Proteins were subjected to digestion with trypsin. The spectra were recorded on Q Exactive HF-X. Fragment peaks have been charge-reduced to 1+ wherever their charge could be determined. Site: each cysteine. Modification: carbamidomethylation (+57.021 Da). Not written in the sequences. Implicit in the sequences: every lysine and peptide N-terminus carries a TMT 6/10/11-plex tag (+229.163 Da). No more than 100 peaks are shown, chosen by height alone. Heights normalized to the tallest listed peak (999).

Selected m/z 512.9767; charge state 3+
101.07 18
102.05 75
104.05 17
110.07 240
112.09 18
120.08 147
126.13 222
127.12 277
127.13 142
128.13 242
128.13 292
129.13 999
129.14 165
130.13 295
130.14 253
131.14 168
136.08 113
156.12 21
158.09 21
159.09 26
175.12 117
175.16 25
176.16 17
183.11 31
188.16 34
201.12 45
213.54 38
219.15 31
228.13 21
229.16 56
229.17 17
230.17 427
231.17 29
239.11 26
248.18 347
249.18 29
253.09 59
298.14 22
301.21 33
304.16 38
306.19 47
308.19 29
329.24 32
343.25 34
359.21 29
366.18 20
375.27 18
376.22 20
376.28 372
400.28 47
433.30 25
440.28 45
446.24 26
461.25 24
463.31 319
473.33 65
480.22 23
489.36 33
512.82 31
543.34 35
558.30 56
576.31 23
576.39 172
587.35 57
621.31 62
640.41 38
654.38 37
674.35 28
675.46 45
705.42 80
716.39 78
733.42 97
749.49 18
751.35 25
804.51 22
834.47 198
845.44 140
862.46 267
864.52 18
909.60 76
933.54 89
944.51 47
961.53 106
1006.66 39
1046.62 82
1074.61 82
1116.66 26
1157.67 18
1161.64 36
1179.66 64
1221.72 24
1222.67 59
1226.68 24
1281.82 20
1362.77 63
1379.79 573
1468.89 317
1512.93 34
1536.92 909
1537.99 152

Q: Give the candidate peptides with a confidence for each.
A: ARFEEVLSK - near certain

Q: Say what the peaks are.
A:
imm. E	102.05
imm. R-NH3	112.09
imm. F	120.08
reporter	126.13
reporter	127.12
reporter	127.13
reporter	128.13
reporter	128.13
reporter	129.13
reporter	129.14
reporter	130.13
reporter	130.14
reporter	131.14
b2 2+	229.16
whole tag	230.17
whole tag iso1	231.17
b1	301.21
y1	376.28
b2-NH3	440.28
y2	463.31
y3	576.39
b3-NH3	587.35
y4	675.46
a4	705.42
b4-NH3	716.39
b4	733.42
y5	804.51
a5	834.47
b5-NH3	845.44
b5	862.46
a6	933.54
b6-NH3	944.51
b6	961.53
a7	1046.62
b7	1074.61
b8	1161.64
parent	1536.92